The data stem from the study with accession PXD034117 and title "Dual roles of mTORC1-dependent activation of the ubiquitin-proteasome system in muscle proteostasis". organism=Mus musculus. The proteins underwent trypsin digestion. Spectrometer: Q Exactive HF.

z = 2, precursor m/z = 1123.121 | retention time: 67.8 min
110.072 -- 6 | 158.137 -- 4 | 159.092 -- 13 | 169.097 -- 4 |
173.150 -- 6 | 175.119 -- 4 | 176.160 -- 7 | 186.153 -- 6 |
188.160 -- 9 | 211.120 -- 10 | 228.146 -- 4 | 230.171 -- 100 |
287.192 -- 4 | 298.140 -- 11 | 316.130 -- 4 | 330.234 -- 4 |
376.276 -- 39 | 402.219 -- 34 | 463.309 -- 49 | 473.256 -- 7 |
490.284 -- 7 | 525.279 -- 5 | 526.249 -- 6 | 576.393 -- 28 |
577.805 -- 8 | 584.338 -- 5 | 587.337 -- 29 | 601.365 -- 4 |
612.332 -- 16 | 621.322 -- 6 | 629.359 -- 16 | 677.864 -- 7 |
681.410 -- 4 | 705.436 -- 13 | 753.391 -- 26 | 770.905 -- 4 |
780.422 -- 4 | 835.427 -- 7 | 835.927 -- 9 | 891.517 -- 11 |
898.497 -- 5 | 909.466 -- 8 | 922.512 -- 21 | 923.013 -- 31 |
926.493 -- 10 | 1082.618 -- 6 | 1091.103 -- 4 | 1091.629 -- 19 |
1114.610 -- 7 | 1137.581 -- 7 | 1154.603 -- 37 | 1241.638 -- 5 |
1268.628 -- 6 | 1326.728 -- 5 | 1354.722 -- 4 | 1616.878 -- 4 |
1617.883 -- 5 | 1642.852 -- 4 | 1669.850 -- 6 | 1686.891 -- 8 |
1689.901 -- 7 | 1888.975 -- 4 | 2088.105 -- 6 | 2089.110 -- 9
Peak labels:
immonium W 159.092
internal PA 169.097
internal AR 228.146
whole tag 230.171
b(1) 287.192
internal PAE 298.140
internal WE 316.130
y(1) 376.276
b(2) 402.219
y(2) 463.309
b(3) 473.256
internal PAEID 526.249
y(3) 576.393
b(9)^2 577.805
a(4) 601.365
b(4)-NH3 612.332
b(10)^2 621.322
b(4) 629.359
b(11)^2 677.864
y(4) 705.436
b(12)^2 770.905
b(6)-NH3 780.422
b(13)^2 835.427
b(13)^2+i 835.927
y(5) 891.517
a(7) 898.497
b(7)-NH3 909.466
y(14)^2 922.512
y(14)^2+i 923.013
b(7) 926.493
y(7) 1091.629
p-NH3^2 1114.610
b(9)-NH3 1137.581
b(9) 1154.603
b(10) 1241.638
a(11) 1326.728
b(11) 1354.722
y(12) 1616.878
y(12)+i 1617.883
b(13) 1669.850
Possible identities:
1. (tmt)-GDARPAEIDSLWEISK(tmt) (0.99)
Mods: a TMT 6/10/11-plex tag on the N-terminus and a TMT 6/10/11-plex tag on K16
Calculated monoisotopic mass: 2244.2156 Da
Share of listed intensity explained: 76%
Cleavages seen: 12 of 15
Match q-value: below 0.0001
Source protein: NADH dehydrogenase [ubiquinone] flavoprotein 1, mitochondrial (Ndufv1, Q91YT0)
Protein's organism: Mus musculus
Residues the ladder does not order: P5-E7, I8-D9